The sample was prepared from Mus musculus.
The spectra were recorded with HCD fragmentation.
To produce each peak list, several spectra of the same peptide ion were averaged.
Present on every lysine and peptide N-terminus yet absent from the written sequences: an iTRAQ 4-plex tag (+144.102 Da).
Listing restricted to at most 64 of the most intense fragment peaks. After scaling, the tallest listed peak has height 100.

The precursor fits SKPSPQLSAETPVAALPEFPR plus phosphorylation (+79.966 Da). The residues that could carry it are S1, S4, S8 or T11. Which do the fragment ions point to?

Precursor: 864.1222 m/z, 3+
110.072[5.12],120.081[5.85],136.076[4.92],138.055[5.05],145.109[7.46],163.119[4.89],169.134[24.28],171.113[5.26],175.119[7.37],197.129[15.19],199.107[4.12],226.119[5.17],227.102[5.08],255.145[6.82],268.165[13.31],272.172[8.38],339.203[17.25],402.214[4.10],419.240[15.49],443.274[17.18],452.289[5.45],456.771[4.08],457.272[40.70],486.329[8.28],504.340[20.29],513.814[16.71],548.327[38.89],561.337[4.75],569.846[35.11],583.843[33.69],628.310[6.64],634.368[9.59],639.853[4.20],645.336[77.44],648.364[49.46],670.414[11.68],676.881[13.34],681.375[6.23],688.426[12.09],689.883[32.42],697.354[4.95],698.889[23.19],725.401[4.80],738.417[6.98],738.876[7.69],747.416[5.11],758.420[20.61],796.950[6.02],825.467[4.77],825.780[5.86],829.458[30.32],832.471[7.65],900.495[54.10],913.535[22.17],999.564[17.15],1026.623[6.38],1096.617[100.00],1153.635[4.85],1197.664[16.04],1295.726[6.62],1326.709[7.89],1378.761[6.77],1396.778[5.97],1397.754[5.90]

The answer is S8, corresponding to SKPSPQLS(ph)AETPVAALPEFPR. Ion evidence (y11 at 1197.664, y12 at 1326.709 and y13 at 1397.754) fits S8, not T11. Supporting ion data: b6^2+ at 457.272, b7^2+ at 513.814 and b6 at 913.535. Fit: S8, not S4. Looking at b6^2+ at 457.272, b2 at 504.340 and b6 at 913.535, the match is with S8, not with S1.

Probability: 99%
Identified fragments:
120.081 imm F
145.109 cleaved tag
169.134 internal PV-CO
171.113 internal VA
175.119 y1
197.129 internal PV
199.107 internal TP
226.119 internal PQ
227.102 internal PE
255.145 y2-NH3
268.165 internal PVA
272.172 y2
339.203 internal PQL
402.214 y3-NH3
419.240 y3
452.289 internal PVAAL
457.272 b6^2+
486.329 b2-H2O
504.340 b2
513.814 b7^2+
548.327 b8-H3PO4^2+
583.843 b9-H3PO4^2+
628.310 y5-NH3
645.336 y5
648.364 b10-H3PO4^2+
670.414 b4-H2O
688.426 b4
697.354 b10^2+
698.889 b11-H3PO4^2+
738.876 b11-H2O^2+
747.416 b12-H3PO4^2+
758.420 y6
796.950 b13-H3PO4^2+
829.458 y7
832.471 b14-H3PO4^2+
900.495 y8
913.535 b6
999.564 y9
1026.623 b7
1096.617 y10
1197.664 y11
1295.726 b10-H3PO4
1326.709 y12
1396.778 b11-H3PO4
1397.754 y13